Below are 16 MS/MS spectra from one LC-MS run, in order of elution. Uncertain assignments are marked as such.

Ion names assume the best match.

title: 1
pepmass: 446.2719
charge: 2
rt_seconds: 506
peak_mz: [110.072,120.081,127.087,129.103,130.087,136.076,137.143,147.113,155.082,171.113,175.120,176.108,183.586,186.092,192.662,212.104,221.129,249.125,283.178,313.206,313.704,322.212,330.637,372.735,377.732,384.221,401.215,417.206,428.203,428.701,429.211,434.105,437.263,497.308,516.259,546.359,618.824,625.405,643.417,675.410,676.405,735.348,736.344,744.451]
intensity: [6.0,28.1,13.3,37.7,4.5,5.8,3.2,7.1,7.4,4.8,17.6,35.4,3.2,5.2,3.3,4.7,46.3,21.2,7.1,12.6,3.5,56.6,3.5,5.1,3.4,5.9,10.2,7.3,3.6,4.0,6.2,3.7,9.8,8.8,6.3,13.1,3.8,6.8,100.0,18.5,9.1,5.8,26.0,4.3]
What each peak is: 147.113 is y1 | 546.359 is y5 | 643.417 is y6 | 322.212 is y6^2+ | 372.735 is y7^2+ | 249.125 is b2 | 129.103 is y1-18 | 130.087 is y1-17 | 625.405 is y6-18 | 313.206 is y6-18^2+ | 221.129 is a2 | 437.263 is prec-18^2+ | 127.087 is internal PG-28 | 155.082 is internal PG | 283.178 is internal PGK | 497.308 is internal PGKTL | 120.081 is F immonium
Best hit: FTPGKTLK (prob. 0.75)

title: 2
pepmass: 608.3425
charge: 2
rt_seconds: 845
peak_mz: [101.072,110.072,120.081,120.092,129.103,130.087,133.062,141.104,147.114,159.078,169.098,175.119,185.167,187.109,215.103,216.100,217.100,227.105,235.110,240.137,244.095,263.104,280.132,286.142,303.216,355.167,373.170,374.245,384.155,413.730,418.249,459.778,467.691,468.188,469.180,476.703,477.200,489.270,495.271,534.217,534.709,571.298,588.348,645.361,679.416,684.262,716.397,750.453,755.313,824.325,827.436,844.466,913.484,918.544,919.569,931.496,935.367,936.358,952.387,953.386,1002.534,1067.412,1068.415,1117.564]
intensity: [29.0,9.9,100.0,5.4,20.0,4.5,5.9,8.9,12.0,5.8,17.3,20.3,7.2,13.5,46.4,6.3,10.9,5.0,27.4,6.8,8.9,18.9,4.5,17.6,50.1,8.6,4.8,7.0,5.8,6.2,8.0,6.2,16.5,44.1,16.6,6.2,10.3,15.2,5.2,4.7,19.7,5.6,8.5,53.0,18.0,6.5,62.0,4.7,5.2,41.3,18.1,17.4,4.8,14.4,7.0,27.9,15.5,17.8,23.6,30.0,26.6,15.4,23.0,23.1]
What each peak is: 147.114 is y1 | 679.416 is y7 | 750.453 is y8 | 918.544 is y10 | 459.778 is y10^2+ | 169.098 is b2 | 129.103 is y1-18 | 130.087 is y1-17 | 280.132 is b3-18 | 141.104 is a2
Best hit: APEPAAPPVPAAK (prob. 0.75)

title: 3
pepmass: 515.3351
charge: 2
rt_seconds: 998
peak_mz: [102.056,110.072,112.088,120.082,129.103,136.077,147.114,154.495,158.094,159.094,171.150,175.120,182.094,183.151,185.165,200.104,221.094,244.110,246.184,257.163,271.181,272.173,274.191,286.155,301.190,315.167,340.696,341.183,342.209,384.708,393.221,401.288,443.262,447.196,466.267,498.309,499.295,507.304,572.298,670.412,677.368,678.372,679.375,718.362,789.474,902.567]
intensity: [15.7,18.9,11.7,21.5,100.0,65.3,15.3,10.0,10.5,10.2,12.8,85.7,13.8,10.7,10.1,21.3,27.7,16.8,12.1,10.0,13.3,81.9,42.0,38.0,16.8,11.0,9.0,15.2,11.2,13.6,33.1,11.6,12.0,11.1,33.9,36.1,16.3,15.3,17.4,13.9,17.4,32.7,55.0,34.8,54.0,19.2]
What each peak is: none
Best hit: no peptide assigned

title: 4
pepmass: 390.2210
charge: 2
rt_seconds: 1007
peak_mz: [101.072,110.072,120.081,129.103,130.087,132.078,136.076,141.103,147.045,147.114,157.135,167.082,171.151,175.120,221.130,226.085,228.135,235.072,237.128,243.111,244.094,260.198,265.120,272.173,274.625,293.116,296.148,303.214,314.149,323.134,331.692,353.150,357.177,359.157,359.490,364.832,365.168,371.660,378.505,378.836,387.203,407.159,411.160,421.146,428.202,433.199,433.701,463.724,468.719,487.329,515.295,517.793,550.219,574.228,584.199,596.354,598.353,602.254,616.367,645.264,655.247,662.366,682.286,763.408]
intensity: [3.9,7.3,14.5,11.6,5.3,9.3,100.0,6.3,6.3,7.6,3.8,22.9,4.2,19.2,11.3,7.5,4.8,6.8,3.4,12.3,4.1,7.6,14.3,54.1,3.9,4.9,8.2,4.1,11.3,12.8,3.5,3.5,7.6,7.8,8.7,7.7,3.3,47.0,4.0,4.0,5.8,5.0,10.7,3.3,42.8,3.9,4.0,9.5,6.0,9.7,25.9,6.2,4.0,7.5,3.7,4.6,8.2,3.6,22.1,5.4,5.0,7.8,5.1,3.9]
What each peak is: none
Best hit: none found

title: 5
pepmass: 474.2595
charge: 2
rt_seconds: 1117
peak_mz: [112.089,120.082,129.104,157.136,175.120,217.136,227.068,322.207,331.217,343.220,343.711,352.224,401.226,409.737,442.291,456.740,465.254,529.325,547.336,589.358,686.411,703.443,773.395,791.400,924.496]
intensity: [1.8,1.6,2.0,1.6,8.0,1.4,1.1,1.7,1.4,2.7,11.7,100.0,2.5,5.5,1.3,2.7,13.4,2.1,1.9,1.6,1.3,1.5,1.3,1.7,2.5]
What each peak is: none
Best hit: no peptide assigned

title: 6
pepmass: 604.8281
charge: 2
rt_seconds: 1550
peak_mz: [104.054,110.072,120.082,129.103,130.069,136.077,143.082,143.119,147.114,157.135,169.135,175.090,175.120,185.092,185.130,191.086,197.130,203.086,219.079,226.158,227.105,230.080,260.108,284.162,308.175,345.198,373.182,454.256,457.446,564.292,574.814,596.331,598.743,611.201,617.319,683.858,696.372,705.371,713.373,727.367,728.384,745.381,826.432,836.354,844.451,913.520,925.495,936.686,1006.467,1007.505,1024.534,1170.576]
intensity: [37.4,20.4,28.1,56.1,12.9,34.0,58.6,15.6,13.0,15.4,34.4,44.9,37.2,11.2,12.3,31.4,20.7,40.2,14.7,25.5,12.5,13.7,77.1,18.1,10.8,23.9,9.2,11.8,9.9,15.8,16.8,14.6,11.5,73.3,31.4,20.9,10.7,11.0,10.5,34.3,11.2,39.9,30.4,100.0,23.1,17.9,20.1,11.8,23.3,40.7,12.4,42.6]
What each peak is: 175.120 is y1 | 564.292 is y6 | 826.432 is y8 | 925.495 is y9 | 185.092 is b2 | 284.162 is b3 | 120.082 is F immonium | 136.077 is Y immonium
Best hit: SPVVVYGFAGGR (prob. 0.65)
Probably co-isolated: SMDNPVYYVQYAHAR, 3+, precursor 605.29. Ions: 219.079 is b2 | 454.256 is y4 | 617.319 is y5 | 745.381 is y6 | 844.451 is y7 | 1007.505 is y8 | 1170.576 is y9

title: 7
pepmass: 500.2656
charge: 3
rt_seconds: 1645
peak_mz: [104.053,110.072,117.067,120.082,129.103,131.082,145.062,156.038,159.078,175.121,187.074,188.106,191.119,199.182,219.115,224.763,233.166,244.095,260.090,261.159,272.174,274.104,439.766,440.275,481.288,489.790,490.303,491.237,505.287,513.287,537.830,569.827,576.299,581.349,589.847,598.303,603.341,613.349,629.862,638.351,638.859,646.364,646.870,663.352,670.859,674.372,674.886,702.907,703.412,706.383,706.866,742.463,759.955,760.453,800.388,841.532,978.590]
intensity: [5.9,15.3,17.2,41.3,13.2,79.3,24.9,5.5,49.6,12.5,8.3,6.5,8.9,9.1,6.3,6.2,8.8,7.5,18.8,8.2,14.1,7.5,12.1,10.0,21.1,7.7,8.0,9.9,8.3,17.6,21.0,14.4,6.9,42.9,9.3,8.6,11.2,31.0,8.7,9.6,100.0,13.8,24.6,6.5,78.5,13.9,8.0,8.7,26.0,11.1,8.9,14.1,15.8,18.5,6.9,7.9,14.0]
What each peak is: none
Best hit: no peptide assigned

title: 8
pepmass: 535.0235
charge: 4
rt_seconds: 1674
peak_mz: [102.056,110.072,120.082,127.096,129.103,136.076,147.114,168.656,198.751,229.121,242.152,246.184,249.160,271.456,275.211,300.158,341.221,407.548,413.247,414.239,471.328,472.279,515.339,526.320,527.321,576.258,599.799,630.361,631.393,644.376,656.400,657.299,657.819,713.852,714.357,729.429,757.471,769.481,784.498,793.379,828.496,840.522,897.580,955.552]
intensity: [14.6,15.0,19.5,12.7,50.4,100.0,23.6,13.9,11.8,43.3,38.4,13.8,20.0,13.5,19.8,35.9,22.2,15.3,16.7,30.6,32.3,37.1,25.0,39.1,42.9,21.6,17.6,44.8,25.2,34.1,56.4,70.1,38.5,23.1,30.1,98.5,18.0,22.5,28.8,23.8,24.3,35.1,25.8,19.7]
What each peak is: 147.114 is y1 | 275.211 is y2 | 631.393 is y5 | 599.799 is y10^2+ | 657.299 is y11^2+ | 713.852 is y12^2+ | 129.103 is y1-18 | 249.160 is a2 | 102.056 is E immonium | 110.072 is H immonium | 136.076 is Y immonium | 714.357 is y12^2+ isotope
Best hit: LYATVYLDDDEAHGLWKK (prob. 0.90)
Mods: none
Chemical formula: C99H145N23O30
Share of listed intensity explained: 30%
Residues the ladder does not order: L1-Y6, D9-H13, G14-W16

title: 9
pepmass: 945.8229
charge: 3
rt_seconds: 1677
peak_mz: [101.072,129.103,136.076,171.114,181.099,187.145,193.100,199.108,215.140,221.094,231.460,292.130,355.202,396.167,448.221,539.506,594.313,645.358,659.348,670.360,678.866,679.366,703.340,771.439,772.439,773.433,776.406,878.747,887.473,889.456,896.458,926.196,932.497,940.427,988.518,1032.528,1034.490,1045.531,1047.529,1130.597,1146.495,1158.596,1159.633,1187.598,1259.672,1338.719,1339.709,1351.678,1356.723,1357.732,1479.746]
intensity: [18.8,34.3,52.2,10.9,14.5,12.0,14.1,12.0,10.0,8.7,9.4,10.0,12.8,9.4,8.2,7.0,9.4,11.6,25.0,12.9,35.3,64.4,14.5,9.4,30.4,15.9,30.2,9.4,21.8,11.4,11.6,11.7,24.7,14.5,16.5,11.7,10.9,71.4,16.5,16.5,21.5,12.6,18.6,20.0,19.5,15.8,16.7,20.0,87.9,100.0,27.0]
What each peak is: none
Best hit: unidentified

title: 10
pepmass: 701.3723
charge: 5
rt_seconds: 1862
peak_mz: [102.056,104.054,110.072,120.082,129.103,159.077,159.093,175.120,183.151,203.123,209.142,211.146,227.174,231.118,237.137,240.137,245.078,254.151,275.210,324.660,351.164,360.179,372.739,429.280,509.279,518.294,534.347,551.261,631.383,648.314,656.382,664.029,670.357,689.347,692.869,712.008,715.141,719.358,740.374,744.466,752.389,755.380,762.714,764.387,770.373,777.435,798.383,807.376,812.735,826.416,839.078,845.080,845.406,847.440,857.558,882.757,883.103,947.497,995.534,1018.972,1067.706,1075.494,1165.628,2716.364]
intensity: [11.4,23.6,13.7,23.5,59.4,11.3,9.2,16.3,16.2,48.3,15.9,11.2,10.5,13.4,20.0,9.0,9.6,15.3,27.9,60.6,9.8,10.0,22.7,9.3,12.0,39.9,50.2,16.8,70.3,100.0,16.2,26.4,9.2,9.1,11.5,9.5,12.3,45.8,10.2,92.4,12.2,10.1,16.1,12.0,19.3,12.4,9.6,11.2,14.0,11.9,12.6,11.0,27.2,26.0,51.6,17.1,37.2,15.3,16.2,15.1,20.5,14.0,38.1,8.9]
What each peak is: none
Best hit: unknown

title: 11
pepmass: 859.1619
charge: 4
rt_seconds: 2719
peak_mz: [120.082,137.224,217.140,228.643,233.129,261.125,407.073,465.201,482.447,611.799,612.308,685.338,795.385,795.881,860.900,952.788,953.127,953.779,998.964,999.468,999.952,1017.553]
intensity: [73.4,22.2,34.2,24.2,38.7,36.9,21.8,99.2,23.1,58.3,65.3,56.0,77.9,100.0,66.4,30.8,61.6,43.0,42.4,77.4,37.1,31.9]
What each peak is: none
Best hit: no peptide assigned

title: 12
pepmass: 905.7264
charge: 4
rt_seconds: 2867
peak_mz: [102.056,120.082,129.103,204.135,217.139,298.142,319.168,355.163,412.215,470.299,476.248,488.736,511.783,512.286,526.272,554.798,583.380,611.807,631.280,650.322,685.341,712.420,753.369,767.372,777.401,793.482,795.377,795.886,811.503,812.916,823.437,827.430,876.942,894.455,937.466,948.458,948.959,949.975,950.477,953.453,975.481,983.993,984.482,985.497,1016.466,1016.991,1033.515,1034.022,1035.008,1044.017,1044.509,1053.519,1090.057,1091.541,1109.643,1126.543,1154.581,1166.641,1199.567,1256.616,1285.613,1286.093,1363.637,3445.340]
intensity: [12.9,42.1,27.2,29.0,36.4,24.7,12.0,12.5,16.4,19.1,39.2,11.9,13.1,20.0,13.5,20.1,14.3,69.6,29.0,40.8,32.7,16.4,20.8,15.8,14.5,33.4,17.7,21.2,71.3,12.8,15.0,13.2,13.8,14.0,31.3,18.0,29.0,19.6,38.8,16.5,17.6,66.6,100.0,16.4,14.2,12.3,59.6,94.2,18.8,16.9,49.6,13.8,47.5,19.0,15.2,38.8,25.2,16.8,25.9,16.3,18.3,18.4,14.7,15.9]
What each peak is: 948.458 is y17^2+ | 983.993 is y18^2+ | 1033.515 is y19^2+ | 1090.057 is y20^2+ | 1154.581 is y21^2+ | 1256.616 is y23^2+ | 470.299 is b4 | 712.420 is b6 | 811.503 is b7 | 1044.509 is b29^3+ | 129.103 is y1-18 | 793.482 is b7-18 | 102.056 is a1 | 298.142 is internal PAE | 355.163 is internal PAEG | 120.082 is F immonium | 948.959 is y17^2+ isotope | 1034.022 is y19^2+ isotope
Best hit: EVLKELVPAEGFELVADEVFGPKDTDMTAQLTK (prob. 0.90)
Mods: none
Chemical formula: C162H259N37O54S
Share of listed intensity explained: 39%
Residues the ladder does not order: E1-K4, E5-L6, P8-E10, G11-F12, D17-A29, Q30-K33

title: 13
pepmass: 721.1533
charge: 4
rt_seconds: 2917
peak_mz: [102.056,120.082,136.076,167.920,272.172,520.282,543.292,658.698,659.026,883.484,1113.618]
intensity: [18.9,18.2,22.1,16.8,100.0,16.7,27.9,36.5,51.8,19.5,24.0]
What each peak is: 272.172 is y2 | 543.292 is y5 | 883.484 is b16^2+ | 1113.618 is b20^2+ | 102.056 is E immonium | 120.082 is F immonium | 136.076 is Y immonium
Best hit: VTGIHIIPSYALYLHSIFAEIGVDPR (prob. 0.60)

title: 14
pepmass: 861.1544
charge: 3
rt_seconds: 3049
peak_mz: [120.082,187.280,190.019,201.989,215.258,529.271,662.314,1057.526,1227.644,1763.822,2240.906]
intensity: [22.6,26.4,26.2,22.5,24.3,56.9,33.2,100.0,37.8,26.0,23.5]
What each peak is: 662.314 is y6 | 1057.526 is y10 | 529.271 is y10^2+ | 1227.644 is y12 | 120.082 is F immonium
Best hit: QQLLLEKLAAFVGLPAQVAESEAR (prob. 0.60)

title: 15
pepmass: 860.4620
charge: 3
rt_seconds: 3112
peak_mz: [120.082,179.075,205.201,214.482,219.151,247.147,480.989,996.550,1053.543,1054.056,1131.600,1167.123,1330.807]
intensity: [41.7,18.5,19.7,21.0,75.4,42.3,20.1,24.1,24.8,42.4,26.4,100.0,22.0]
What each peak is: 1053.543 is y19^2+ | 1131.600 is y21^2+ | 1167.123 is y22^2+ | 247.147 is b2 | 219.151 is a2 | 120.082 is F immonium
Best hit: FVAGVDVFEGEVKKAIEAELAAMR (prob. 0.60)

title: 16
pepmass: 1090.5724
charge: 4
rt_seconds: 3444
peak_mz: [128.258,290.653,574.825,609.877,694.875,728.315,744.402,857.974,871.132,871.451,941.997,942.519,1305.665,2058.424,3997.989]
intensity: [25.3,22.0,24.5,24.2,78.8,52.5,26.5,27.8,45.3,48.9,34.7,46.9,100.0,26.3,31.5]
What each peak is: none
Best hit: unknown

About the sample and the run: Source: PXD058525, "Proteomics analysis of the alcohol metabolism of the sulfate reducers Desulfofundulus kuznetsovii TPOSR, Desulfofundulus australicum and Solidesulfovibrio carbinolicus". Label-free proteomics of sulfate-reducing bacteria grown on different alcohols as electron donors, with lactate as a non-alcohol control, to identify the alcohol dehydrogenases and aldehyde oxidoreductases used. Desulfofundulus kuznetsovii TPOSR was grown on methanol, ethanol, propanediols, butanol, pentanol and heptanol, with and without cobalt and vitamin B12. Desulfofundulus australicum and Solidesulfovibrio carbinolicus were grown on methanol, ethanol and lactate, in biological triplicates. Sample details: material: cells; genotype: wild type; treatment: electron donor: ethanol; dose: 20 mM; medium: sulfate basal medium with cobalt and vitamin B12; time: mid-exponential phase. Digestion: trypsin. Tandem mass spectra were obtained on Orbitrap Exploris 480 by means of HCD fragmentation.